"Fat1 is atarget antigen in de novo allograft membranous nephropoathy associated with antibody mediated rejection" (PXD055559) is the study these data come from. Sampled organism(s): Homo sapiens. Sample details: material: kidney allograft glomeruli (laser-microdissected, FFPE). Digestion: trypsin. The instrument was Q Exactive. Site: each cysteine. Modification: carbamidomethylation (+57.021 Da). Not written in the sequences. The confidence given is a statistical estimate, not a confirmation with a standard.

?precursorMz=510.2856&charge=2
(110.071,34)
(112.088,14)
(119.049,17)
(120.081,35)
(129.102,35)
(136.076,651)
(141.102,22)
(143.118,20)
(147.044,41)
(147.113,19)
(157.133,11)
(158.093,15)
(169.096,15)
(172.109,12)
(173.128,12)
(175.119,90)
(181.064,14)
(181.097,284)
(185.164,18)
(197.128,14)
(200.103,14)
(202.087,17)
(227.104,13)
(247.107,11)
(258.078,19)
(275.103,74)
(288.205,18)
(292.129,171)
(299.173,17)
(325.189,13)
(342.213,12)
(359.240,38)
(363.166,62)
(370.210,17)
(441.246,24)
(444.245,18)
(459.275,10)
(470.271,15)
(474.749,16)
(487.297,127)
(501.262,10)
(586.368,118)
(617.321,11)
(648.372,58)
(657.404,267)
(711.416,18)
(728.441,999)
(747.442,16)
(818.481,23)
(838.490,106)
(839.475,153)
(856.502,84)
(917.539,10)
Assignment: YQAAVQALR
Match confidence: 0.99
Theoretical neutral mass: 1018.5560 Da
Mass error: +0.7 ppm
Explained intensity: 76%
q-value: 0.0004
Source protein: Serine hydroxymethyltransferase, cytosolic (SHMT1, P34896)
Taxon: Homo sapiens
Observed mass: 1018.557 Da
Order taken from the database: none
Annotated peaks: 112.09 (imm. R-NH3) | 136.08 (imm. Y) | 158.09 (y1-NH3) | 172.11 (int(QA-CO)) | 175.12 (y1) | 200.10 (int(QA)) | 275.10 (b2-NH3) | 288.21 (y2) | 292.13 (b2) | 299.17 (int(AVQ)) | 342.21 (y3-NH3) | 359.24 (y3) | 363.17 (b3) | 370.21 (int(QAAV)) | 470.27 (y4-NH3) | 487.30 (y4) | 586.37 (y5) | 657.40 (y6) | 711.42 (y7-NH3) | 728.44 (y7) | 839.48 (y8-NH3) | 856.50 (y8)